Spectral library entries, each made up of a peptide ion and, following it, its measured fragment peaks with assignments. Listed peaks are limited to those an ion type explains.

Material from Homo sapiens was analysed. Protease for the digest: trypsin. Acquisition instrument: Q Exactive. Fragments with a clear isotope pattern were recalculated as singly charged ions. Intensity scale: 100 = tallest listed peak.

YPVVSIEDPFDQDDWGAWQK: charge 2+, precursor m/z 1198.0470
159.091,9 (immonium W)
169.132,5 (int. PV-CO)
197.127,15 (int. PV)
233.128,9 (a2)
258.143,5 (y2-NH3)
261.122,29 (b2)
275.170,5 (y2)
296.194,19 (int. PVV)
315.143,4 (int. WQ)
342.184,3 (b3-H2O)
360.190,32 (b3)
431.264,17 (a4)
459.257,21 (b4)
461.249,15 (y3)
528.281,5 (b5-H2O)
532.289,3 (y4)
546.292,4 (b5)
589.306,10 (y5)
641.366,11 (b6-H2O)
659.377,4 (b6)
718.266,3 (int. PFDQDD)
775.384,26 (y6)
788.425,11 (b7)
890.417,10 (y7)
903.431,25 (b8)
1133.500,5 (y9)
1189.527,4 (p-NH3^2)
1492.643,100 (y12)
1607.665,25 (y13)
1718.675,4 (y14-H2O)
1736.741,38 (y14)
1936.846,49 (y16)
Confidence: very high, 99%